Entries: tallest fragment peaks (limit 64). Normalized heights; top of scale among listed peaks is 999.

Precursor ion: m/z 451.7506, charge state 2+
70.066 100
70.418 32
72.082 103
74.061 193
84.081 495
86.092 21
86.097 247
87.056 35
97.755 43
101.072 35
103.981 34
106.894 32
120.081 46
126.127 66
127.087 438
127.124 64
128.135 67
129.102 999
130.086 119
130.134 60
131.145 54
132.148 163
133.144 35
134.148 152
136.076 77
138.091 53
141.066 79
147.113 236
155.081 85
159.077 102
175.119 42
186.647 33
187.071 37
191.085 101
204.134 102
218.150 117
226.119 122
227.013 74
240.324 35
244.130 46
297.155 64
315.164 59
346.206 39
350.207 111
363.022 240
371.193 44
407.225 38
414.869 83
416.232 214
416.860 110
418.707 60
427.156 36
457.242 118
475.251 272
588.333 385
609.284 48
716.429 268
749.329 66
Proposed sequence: ADKIEQAK - confident
Modifications: none | Elemental formula: C38H67N11O14 | Theoretical neutral mass: 901.4869 Da | Error: -0.3 ppm | Intensity explained: 55% | Bonds covered: 7 of 7 | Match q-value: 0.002 | Neutral mass: 901.487 Da | Residues whose order the peaks leave open: none
Marked peaks: 129.102 (y1-H2O), 84.081 (immonium K-NH3), 588.333 (y5), 475.251 (y4), 716.429 (y6), 86.097 (immonium L/I), 147.113 (y1), 416.232 (y7^2), 130.086 (y1-NH3), 457.242 (y4-H2O), 218.150 (y2), 350.207 (y6-NH3^2), 159.077 (a2), 297.155 (b3-H2O), 315.164 (b3), 371.193 (int. IEQ), 346.206 (y3), 407.225 (y7-H2O^2), 187.071 (b2), 101.072 (immonium Q)

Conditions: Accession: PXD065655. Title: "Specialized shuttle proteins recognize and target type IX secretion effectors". The sample was taken from Flavobacterium johnsoniae. Peptides were generated by digestion with trypsin. Spectra were acquired on Q Exactive Plus. The peak lists were processed by MaxQuant, which moves fragments of known charge to their 1+ m/z.